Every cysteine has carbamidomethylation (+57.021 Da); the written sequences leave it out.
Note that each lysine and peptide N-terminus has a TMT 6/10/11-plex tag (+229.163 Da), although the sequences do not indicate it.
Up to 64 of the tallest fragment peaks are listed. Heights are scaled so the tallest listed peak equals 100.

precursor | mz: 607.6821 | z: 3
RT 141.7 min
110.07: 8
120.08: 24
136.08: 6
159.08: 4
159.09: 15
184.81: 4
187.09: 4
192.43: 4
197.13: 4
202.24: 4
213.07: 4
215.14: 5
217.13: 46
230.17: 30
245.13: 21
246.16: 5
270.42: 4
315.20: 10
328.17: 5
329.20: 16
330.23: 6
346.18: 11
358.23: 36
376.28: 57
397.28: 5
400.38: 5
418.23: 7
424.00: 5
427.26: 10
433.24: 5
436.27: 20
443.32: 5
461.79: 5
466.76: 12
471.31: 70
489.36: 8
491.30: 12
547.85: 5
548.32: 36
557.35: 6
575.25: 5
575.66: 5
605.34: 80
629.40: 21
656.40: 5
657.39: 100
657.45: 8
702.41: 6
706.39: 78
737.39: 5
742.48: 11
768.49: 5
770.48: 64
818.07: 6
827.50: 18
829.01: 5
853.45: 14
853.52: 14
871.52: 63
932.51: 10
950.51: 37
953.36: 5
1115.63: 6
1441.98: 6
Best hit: QLWITPFTGGDK
Match confidence: 99%
Competing matches: none found
Formula: C80[13C]8H135N17[15N]2O22
Organism: Felis catus
Fragment annotation:
376.28 y1 +K
491.30 y2 +D
246.16 y2 2+
548.32 y3 +G
605.34 y4 +G
706.39 y5 +T
950.51 y7 +PF
358.23 b1 +Q
471.31 b2 +L
657.39 b3 +W
770.48 b4 +I
871.52 b5 +T
1115.63 b7 +PF
418.23 y6-H2O 2+
932.51 y7-H2O
466.76 y7-H2O 2+
853.52 b5-H2O
330.23 a1
443.32 a2
629.40 a3
742.48 a4
159.08 int TG
197.13 int IT-H2O
215.14 int IT
217.13 int PF-CO
245.13 int PF
328.17 int TPF-H2O
346.18 int TPF
120.08 F immonium
159.09 W immonium
230.17 whole tag

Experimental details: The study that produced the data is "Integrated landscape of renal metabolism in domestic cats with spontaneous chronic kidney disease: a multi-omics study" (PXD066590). This sample is of Felis catus origin. Sample conditions: material: kidney medulla. Cleavage enzyme: trypsin. MS/MS acquired on Orbitrap Fusion Lumos.